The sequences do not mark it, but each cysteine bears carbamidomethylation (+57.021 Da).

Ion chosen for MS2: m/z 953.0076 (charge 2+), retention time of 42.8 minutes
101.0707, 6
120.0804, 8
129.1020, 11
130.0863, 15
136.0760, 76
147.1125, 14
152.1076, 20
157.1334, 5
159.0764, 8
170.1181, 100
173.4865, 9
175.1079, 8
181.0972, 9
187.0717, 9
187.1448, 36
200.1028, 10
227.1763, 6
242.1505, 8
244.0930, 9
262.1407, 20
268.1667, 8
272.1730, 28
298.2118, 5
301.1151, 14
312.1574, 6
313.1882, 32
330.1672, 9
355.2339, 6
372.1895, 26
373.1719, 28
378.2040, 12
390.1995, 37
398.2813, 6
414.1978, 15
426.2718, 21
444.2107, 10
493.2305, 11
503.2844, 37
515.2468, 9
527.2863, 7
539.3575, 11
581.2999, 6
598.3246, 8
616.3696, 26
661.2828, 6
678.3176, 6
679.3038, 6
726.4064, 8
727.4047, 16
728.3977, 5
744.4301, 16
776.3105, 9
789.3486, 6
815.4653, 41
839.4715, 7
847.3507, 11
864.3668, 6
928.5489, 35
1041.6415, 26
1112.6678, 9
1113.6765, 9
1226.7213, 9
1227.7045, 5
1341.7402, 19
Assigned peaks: 136.0760 (imm. Y), 815.4653 (y7), 503.2844 (y4), 390.1995 (y3), 928.5489 (y8), 313.1882 (internal-LAQ), 373.1719 (y3-NH3), 616.3696 (y5), 1041.6415 (y9), 372.1895 (y3-H2O), 426.2718 (internal-LLAQ), 262.1407 (y2), 1341.7402 (y12), 744.4301 (y6), 727.4047 (y6-NH3), 130.0863 (y1-NH3), 414.1978 (internal-DNAL), 301.1151 (internal-DNA), 147.1125 (y1), 378.2040 (internal-YK(+86.04)), 493.2305 (internal-YK(+86.04)D), 129.1020 (y1-H2O), 847.3507 (b7-NH3), 200.1028 (internal-AQ), 444.2107 (internal-K(+86.04)DN), 330.1672 (internal-K(+86.04)D), 1226.7213 (y11), 1113.6765 (y10 isotope), 1112.6678 (y10), 244.0930 (internal-QD), 776.3105 (b6-NH3), 515.2468 (internal-K(+86.04)DNA), 187.0717 (b2), 159.0764 (a2), 242.1505 (internal-QL), 726.4064 (y6-H2O), 661.2828 (b5-H2O), 355.2339 (internal-QLI), 864.3668 (b7), 679.3038 (b5), 227.1763 (internal-LL), 581.2999 (b10++), 101.0707 (imm. Q), 298.2118 (internal-ALL)
Assignment: GEYK(+86.04)DNALLAQLIQDK [90%]
Elemental formula: C84H137N21O29
Precursor mass error: +6.1 ppm
Bonds covered: 13 of 15
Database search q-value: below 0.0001
Species: Mus musculus
Neutral mass: 1904.001 Da

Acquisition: Sample species: Mus musculus. Enzymatic digestion was performed using trypsin. MS/MS on Q Exactive Plus, fragmentation by HCD.